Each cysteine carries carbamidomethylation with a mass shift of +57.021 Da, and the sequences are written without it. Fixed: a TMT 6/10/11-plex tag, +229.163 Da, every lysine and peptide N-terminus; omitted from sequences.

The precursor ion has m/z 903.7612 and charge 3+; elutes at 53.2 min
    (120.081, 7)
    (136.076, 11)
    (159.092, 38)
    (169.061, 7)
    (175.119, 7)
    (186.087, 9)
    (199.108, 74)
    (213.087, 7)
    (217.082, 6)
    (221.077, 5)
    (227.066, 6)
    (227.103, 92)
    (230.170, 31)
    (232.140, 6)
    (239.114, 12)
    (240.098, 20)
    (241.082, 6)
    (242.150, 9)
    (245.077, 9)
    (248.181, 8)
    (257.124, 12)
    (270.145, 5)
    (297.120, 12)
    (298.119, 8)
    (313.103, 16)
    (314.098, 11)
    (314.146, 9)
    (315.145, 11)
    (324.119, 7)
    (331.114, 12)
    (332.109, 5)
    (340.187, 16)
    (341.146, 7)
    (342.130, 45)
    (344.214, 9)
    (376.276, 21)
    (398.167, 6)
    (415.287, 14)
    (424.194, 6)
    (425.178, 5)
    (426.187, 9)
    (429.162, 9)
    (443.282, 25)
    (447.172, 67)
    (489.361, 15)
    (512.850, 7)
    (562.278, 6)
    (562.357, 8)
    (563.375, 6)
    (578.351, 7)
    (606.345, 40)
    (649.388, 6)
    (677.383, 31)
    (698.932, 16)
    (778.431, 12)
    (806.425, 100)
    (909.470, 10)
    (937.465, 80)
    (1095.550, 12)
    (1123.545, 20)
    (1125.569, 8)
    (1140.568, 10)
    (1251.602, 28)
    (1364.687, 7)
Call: GGVYAEMWQLQQQGQETVPEDS [99%]
Mods: only the fixed ones; Formula: C114[13C]4H178N29[15N]O41S; Calculated monoisotopic mass: 2708.2591 Da; Matched intensity: 74%; Cleavages seen: 11 of 21
What each peak is: 221.077 y(2), 447.172 y(4), 344.214 b(2), 443.282 b(3), 606.345 b(4), 677.383 b(5), 806.425 b(6), 937.465 b(7), 1123.545 b(8), 1251.602 b(9), 1364.687 b(10), 332.109 y(3)-H2O, 429.162 y(4)-H2O, 415.287 a(3), 578.351 a(4), 649.388 a(5), 778.431 a(6), 909.470 a(7), 1095.550 a(8), 186.087 QG internal, 199.108 PE-CO internal, 217.082 ED-CO internal, 227.066 ED-H2O internal, 227.103 PE internal, 242.150 QL internal, 245.077 ED internal, 257.124 QQ internal, 314.146 QQG internal, 315.145 WQ internal, 324.119 PED-H2O internal, 342.130 PED internal, 136.076 immonium Y, 159.092 immonium W, 230.170 whole tag

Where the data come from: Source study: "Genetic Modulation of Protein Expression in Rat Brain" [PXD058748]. Sample from Rattus norvegicus. Sample details: material: whole brain. The protease here was trypsin. Note that the data were acquired on Orbitrap Fusion with HCD fragmentation.